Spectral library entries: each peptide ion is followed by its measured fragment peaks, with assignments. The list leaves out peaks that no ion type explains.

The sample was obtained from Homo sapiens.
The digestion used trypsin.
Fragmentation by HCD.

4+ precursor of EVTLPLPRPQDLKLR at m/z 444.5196
101.071 6 Q immonium
102.055 5 a1
158.092 2 y1-NH3
175.119 20 y1
183.149 49 internal LP-CO
187.144 57 internal TL-CO
197.128 2 internal TL-H2O
201.123 27 a2
211.108 6 b2-H2O
211.143 11 internal LP
215.138 6 internal TL
229.117 3 b2
254.161 10 internal PR
265.194 4 y4^2+
288.202 6 y2
312.155 8 b3-H2O
341.144 2 internal PQD
416.298 5 y3
435.264 3 y7^2+
513.309 2 y8^2+
529.381 15 y4
552.833 2 y9-H2O^2+
553.327 10 y9-NH3^2+
561.839 100 y9^2+
594.298 9 internal PRPQD
609.869 2 y10-NH3^2+
618.381 18 y10^2+
644.409 2 y5
658.396 4 y11-NH3^2+
666.907 47 y11^2+
707.380 3 internal PRPQDL
852.497 2 y7-NH3
869.518 14 y7
1105.649 2 y9-NH3
ID confidence: 99%

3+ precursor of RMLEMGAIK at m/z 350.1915
112.088 3 R-NH3 immonium
129.067 3 internal GA
129.103 27 y1-H2O
130.086 21 y1-NH3
147.113 36 y1
189.069 6 internal MG
242.150 3 internal GAI
242.187 3 y2-H2O
260.107 20 internal MGA
260.154 18 y5^2+
260.198 26 y2
271.122 3 b2-NH3
288.149 42 b2
331.234 9 y3
373.191 3 internal MGAI
373.238 34 a3
388.256 76 y4
401.233 67 b3
502.281 29 a4
513.252 3 b4-NH3
519.297 33 y5
530.276 100 b4
630.328 10 y6-H2O
648.337 6 y6
661.314 3 b5
718.339 3 b6
ID confidence: 99%